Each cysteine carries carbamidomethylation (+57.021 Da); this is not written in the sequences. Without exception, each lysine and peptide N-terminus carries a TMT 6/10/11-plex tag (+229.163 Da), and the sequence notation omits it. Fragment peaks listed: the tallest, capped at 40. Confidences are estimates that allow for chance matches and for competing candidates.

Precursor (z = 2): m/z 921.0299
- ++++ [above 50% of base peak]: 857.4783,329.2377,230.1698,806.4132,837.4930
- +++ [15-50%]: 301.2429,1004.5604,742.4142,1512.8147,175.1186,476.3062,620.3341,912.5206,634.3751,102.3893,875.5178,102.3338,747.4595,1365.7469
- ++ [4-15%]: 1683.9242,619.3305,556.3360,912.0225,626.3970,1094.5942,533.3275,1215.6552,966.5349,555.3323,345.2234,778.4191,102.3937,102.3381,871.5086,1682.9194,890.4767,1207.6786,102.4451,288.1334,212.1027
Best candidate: VFGTLQEPNPALGLR
Certainty: 0.99
Modifications: only the fixed ones
Chemical formula: C81[13C]4H138N21[15N]O23
Mass error: +2.3 ppm
Bond coverage: 10 of 14
Protein match: Phosphoenolpyruvate-protein phosphotransferase (ptsP, A0A6P1ZKA8)
Position in protein: 350-364
Organism: Oceanidesulfovibrio marinus
Precursor neutral mass: 1840.045 Da
Order not fixed by the main ion series: P8-N9, P10-L12, G13-L14
Annotated peaks:
* 175.12 = y1
* 212.10 = internal PN
* 230.17 = cleaved tag
* 301.24 = a1
* 329.24 = b1
* 345.22 = y3
* 476.31 = b2
* 533.33 = b3
* 626.40 = y6
* 634.38 = b4
* 747.46 = b5
* 837.49 = y8
* 875.52 = b6
* 912.02 = prec-18(2+)
* 912.52 = prec-17(2+)
* 966.53 = y9
* 1004.56 = b7
* 1094.59 = y10
* 1207.68 = y11
* 1215.66 = b9
* 1365.75 = y13
* 1512.81 = y14

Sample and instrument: This one is from Oceanidesulfovibrio marinus. Digestion enzyme: trypsin. Fragmentation was carried out by HCD, with Q Exactive Plus as the instrument.